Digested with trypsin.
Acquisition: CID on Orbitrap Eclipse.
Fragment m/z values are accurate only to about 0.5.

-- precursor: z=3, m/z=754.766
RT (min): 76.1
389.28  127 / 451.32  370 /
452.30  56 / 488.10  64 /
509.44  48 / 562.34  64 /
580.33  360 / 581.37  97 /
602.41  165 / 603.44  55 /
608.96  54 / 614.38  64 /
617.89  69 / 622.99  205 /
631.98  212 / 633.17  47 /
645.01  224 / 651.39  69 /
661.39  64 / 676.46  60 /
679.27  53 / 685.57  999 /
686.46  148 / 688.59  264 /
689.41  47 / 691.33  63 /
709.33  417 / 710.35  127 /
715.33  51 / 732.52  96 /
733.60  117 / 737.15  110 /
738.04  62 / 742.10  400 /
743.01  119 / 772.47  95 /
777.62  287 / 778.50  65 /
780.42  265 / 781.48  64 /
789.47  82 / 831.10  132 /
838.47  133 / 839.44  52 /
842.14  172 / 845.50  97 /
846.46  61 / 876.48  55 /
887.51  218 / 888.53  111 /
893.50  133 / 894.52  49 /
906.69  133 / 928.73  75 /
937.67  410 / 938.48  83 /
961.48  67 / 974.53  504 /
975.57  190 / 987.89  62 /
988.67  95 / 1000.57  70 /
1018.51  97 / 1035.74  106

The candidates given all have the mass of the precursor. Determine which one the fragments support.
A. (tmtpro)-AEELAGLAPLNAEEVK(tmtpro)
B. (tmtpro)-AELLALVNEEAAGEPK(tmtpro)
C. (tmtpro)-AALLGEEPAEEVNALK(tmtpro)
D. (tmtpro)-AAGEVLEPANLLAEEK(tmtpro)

The answer is D.

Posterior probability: 99%
Assignments: y1 = 451.32; y2 = 580.33; y4 = 780.42; y5 = 893.50; y9^2 = 645.01; b5 = 732.52; b6 = 845.50; b7 = 974.53; b11^2 = 685.57; b12^2 = 742.10; b13^2 = 777.62; b14^2 = 842.14; b15^2 = 906.69; y2-H2O = 562.34; y3-H2O = 691.33; y5-NH3 = 876.48; y3 or y10^2 = 709.33; y1+i = 452.30; y2+i = 581.37; y4+i = 781.48; b6+i = 846.46; y5+i = 894.52; b7+i = 975.57